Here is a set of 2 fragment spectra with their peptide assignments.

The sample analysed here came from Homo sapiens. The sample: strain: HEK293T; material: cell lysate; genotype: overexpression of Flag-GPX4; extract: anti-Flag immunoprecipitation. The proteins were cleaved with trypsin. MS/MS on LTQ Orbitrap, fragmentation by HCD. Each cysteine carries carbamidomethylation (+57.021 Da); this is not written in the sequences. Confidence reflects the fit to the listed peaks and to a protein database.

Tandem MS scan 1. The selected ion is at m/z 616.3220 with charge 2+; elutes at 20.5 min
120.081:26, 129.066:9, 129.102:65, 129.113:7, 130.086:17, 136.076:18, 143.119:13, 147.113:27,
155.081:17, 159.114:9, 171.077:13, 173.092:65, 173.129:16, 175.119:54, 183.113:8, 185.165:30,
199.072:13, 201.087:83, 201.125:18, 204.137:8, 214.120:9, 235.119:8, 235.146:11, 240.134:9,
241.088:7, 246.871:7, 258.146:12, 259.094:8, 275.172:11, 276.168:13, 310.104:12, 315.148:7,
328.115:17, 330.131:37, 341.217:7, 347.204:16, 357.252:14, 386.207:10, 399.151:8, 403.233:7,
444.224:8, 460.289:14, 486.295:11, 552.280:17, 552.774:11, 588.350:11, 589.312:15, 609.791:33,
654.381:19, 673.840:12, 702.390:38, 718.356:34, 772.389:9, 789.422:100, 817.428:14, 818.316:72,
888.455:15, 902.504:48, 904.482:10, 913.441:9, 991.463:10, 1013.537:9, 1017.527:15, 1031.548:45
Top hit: AEELSNQLATR, confident, 99%
Error: +7.3 ppm
Neutral mass: 1230.629 Da
Ions assigned: 129.113 = Imm-R; 173.092 = a(2)+; 173.129 = internal LS-CO; 175.119 = y(1)+; 183.113 = internal LS-H2O; 201.087 = b(2)+; 201.125 = internal LS; 259.094 = internal EE; 276.168 = y(2)+; 330.131 = b(3)+; 347.204 = y(3)+; 386.207 = y(7)-H2O++; 460.289 = y(4)+; 588.350 = y(5)+; 702.390 = y(6)+; 772.389 = y(7)-NH3+; 789.422 = y(7)+; 902.504 = y(8)+; 1013.537 = y(9)-H2O+; 1031.548 = y(9)+

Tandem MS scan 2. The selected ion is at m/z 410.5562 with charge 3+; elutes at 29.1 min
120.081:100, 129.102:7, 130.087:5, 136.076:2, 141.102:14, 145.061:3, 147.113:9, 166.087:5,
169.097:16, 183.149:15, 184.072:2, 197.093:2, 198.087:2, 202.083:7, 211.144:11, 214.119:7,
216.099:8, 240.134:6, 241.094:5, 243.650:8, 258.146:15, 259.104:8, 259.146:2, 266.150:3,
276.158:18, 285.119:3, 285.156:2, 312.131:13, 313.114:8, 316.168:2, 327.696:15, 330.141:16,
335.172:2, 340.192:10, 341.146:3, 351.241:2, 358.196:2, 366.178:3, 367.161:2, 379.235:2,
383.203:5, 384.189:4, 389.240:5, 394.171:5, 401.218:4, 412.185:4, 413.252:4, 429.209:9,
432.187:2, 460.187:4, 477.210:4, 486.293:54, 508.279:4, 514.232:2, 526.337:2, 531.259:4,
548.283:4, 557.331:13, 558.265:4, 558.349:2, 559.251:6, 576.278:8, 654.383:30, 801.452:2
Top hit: VNSGAFPAPIEK, confident, 99%
Error: +1.3 ppm
Neutral mass: 1228.647 Da
Ions assigned: 120.081 = Imm-F; 129.102 = y(1)-H2O+; 130.087 = y(1)-NH3+; 141.102 = internal PA-CO; 145.061 = internal SG; 147.113 = y(1)+; 169.097 = internal PA; 183.149 = internal PI-CO; 184.072 = internal NS-H2O; 197.093 = b(2)-NH3+; 198.087 = internal SGA-H2O; 202.083 = internal NS; 211.144 = internal PI; 214.119 = b(2)+; 216.099 = internal SGA; 241.094 = internal NSG-H2O; 243.650 = y(4)++; 258.146 = y(2)-H2O+; 259.104 = internal NSG; 266.150 = internal PAP; 276.158 = y(2)+; 316.168 = internal AFP; 327.696 = y(6)++; 330.141 = internal NSGA; 341.146 = b(4)-NH3+; 379.235 = internal PAPI; 389.240 = y(3)+; 412.185 = b(5)-NH3+; 429.209 = b(5)+; 486.293 = y(4)+; 508.279 = internal PAPIE; 548.283 = a(6)+; 557.331 = y(5)+; 558.265 = b(6)-H2O+; 559.251 = b(6)-NH3+; 576.278 = b(6)+; 654.383 = y(6)+; 801.452 = y(7)+